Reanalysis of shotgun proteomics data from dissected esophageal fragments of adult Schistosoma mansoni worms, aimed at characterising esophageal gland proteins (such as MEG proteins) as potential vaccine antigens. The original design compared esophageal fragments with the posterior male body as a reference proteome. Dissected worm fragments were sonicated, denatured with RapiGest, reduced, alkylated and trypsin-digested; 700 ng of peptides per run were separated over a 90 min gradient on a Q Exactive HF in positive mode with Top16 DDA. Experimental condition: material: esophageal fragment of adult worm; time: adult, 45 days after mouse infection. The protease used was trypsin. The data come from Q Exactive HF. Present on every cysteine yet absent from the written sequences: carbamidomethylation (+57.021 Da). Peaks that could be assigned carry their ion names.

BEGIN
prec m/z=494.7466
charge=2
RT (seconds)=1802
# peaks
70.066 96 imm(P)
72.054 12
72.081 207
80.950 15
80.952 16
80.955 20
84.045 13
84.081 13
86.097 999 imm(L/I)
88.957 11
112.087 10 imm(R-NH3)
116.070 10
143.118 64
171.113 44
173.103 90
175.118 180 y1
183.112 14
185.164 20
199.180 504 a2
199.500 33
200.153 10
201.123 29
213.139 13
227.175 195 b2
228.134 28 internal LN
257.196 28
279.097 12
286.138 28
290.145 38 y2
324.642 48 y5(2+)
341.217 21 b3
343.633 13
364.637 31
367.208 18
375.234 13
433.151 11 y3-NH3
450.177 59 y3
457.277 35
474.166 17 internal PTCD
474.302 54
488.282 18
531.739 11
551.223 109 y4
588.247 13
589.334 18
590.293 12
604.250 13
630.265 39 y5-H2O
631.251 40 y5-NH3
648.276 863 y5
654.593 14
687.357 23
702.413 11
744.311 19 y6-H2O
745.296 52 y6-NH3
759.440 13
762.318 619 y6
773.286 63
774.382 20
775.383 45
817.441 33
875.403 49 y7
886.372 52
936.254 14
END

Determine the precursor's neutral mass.
987.479 Da. Working: subtract the proton mass 1.00728 from the m/z, then multiply by 2.

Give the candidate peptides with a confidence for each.
LLNPTCDR, confident, 99%
Likely co-fragmented peptide: VADLTGNVAK (2+, m/z 494.28): b2 171.113, b3 286.138, y5 488.282, y7 702.413, y8 817.441